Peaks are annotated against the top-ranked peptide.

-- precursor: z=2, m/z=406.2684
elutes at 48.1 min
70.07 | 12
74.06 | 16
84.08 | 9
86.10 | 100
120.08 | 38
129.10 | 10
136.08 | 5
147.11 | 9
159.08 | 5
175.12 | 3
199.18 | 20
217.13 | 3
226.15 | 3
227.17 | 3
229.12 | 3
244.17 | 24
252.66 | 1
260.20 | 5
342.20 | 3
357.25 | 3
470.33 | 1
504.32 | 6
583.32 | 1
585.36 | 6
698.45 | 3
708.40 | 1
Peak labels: 70.07 Imm-P | 84.08 Imm-K-17 | 86.10 Imm-L/I | 129.10 y1-18 | 147.11 y1 | 199.18 a2 | 226.15 y2-18 | 227.17 b2 | 229.12 LD internal | 244.17 y2 | 342.20 b3 | 357.25 y3 | 470.33 y4 | 585.36 y5 | 698.45 y6
Suggested sequence: LLDILPK - very low / ILDLLPK - very low / IIDLLPK - very low / LLDLLPK - very low
Mass alone cannot separate the I and L versions.

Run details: Protein digestion was performed with trypsin. What were the spectra measured on? Q Exactive HF.